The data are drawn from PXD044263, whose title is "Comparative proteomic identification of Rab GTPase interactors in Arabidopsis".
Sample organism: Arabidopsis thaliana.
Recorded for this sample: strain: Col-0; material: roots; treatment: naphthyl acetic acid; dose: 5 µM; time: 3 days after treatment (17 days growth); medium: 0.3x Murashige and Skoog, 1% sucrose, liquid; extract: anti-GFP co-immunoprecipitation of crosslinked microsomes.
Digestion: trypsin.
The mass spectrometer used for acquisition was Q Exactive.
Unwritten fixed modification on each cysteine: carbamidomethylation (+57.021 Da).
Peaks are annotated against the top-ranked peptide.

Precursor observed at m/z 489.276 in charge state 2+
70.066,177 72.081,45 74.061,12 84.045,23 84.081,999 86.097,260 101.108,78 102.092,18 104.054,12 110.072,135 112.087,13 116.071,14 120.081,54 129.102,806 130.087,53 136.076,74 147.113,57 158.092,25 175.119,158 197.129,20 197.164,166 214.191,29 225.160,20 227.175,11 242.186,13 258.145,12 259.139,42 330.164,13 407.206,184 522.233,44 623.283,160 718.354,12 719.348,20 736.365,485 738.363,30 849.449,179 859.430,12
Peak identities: y(1) (175.119) | y(3) (407.206) | y(4) (522.233) | y(5) (623.283) | y(6) (736.365) | y(7) (849.449) | b(2) (242.186) | y(1)-NH3 (158.092) | y(2)-NH3 (259.139) | y(6)-H2O (718.354) | b(2)-NH3 (225.160) | a(1) (101.108) | a(2) (214.191) | internal LTD (330.164) | immonium T (74.061) | immonium K-NH3 (84.081) | immonium L/I (86.097) | immonium M (104.054) | immonium R-NH3 (112.087)
Suggested sequence: KILTDMTR (99%)
Elemental formula: C41H76N12O13S
Intensity explained: 61%
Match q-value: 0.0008